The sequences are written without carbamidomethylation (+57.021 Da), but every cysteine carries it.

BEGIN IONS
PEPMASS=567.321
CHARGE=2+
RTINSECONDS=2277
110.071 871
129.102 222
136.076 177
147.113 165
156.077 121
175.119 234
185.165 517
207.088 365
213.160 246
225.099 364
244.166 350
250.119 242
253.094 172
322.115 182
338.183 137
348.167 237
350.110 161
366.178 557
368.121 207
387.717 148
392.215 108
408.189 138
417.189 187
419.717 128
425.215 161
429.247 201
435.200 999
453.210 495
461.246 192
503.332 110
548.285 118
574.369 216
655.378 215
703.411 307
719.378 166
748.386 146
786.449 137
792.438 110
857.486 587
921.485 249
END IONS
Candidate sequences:
* IVAM(ox)EALSKR (confidence 0.85)
* LVAM(ox)EALSKR (confidence 0.15)
These differ only by I and L, which have the same mass.
Monoisotopic mass: 1132.6274 Da; Share of listed intensity explained: 28%; Backbone bonds with an ion: 5 of 9; From protein: Small ribosomal subunit protein bS16 (rpsP, Q8RDV8); Protein positions: 19-28; Protein's organism: Fusobacterium nucleatum; Precursor neutral mass: 1132.627 Da
Peaks accounted for, taking the likeliest candidate: y1 (175.119), y4 (503.332), y5 (574.369), y6 (703.411), y8 (921.485), y8^2+ (461.246), b2 (213.160), y7-CH4SO (786.449), y8-CH4SO (857.486), y8-CH4SO^2+ (429.247), a2 (185.165)

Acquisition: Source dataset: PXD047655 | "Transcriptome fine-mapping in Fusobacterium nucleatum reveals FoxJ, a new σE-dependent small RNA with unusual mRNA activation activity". The sample was sourced from Fusobacterium nucleatum subsp. nucleatum ATCC 23726. Conditions of this sample: strain: ATCC 23726; material: cells; genome: NZ_CP028109.1. Enzyme used for proteolysis: trypsin. Note that the data were acquired on Orbitrap Fusion with HCD fragmentation.